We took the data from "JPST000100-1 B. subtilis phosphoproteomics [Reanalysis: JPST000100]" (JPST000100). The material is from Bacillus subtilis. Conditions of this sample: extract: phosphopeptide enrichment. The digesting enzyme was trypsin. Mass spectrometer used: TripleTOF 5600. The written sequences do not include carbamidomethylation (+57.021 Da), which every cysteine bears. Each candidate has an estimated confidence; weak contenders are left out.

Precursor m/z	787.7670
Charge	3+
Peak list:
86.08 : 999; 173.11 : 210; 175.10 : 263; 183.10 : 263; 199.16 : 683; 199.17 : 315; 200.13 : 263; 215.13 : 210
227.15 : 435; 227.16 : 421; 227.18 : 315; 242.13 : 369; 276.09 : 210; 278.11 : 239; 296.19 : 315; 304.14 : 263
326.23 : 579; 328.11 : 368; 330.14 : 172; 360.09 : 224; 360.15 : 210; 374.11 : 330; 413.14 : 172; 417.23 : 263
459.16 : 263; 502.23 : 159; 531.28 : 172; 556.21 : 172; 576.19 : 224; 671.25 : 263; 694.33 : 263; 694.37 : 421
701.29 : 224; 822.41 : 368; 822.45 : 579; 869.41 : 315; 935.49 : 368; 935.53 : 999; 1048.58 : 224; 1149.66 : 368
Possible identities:
- ILVVDDEESIVTLLQYNLER 0.60
- other 0.40
Marked peaks: 822.41 = y6+, 935.49 = y7+, 227.18 = b2+, 1048.58 = y8+